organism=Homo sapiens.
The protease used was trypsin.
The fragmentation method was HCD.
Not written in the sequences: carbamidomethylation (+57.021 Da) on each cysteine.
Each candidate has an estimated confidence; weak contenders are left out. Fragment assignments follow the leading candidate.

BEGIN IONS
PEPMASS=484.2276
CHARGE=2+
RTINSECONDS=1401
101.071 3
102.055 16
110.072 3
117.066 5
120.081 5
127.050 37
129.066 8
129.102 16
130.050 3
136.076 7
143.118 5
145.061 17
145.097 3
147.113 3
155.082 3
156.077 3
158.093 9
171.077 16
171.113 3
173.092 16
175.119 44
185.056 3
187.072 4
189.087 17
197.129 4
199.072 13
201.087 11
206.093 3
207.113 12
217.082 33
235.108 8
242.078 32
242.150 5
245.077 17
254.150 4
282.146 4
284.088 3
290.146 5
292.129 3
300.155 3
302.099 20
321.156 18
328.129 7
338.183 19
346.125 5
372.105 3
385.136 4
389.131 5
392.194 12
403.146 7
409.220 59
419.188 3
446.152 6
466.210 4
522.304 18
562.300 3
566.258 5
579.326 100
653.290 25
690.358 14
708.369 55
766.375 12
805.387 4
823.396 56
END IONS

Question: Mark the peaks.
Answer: y1+ +R (175.119); y2+ +Y (338.183); y3+ +A (409.220); y4+ +I (522.304); y5+ +G (579.326); y6+ +E (708.369); y7+ +D (823.396); b1+ +[+43.0058]-T (145.061); b3+ +DE (389.131); b4+ +G (446.152); y1-NH3+ (158.093); y2-NH3+ (321.156); y3-NH3+ (392.194); y5-NH3+ (562.300); y6-H2O+ (690.358); y7-H2O+ (805.387); b2-H2O+ (242.078); a1+ (117.066); int(GI-CO) (143.118); int(GI) (171.113); int(EG) (187.072); int(AY-CO) (207.113); int(DE-CO) (217.082); int(AY) (235.108); int(GIA) (242.150); int(DE) (245.077); int(EGI-H2O) (282.146); int(DEG-H2O) (284.088); int(EGI) (300.155); int(DEG) (302.099); immonium E (102.055); immonium Y (136.076)

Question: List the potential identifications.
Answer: [+43.0058]-TDEGIAYR (99%)

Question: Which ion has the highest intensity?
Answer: The ion y5+ accounts for m/z 579.326: the last 5 residues (GIAYR), charge 1+.